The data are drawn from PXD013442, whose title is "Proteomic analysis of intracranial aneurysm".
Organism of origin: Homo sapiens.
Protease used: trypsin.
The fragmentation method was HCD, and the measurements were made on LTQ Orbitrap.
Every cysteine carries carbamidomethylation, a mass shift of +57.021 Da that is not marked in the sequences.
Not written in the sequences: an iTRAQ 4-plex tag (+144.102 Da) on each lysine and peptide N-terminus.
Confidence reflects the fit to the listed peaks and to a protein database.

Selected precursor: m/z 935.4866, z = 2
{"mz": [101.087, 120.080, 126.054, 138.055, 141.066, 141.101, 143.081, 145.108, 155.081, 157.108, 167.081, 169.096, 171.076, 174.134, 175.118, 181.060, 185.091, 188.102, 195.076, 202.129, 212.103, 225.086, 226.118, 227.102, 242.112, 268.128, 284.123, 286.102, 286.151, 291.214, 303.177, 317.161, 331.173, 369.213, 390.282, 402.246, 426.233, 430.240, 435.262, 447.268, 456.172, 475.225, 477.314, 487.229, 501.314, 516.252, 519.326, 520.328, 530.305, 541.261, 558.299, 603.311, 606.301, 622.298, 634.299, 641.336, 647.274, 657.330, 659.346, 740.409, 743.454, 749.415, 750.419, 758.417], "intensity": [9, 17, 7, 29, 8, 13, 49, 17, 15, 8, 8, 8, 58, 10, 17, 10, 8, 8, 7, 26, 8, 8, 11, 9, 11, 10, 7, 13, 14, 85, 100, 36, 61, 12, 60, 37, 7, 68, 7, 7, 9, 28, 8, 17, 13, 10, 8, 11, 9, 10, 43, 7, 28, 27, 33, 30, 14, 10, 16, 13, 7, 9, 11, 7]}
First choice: GEVQTVTFDTEEVK (0.99)
Calculated monoisotopic mass: 1868.9611 Da
Bonds covered: 10 of 13
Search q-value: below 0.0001
Protein: Collagen alpha-1(XII) chain (COL12A1, Q99715)
Location: 2628-2641
Precursor neutral mass: 1868.959 Da
Ion assignments:
- 120.080: F immonium
- 145.108: tag ion
- 174.134: a1
- 202.129: b1
- 291.214: y1
- 303.177: a2
- 331.173: b2
- 390.282: y2
- 402.246: a3
- 430.240: b3
- 501.314: y3-H2O
- 519.326: y3
- 530.305: a4
- 558.299: b4
- 641.336: b5-H2O
- 659.346: b5
- 740.409: b6-H2O
- 749.415: y5
- 758.417: b6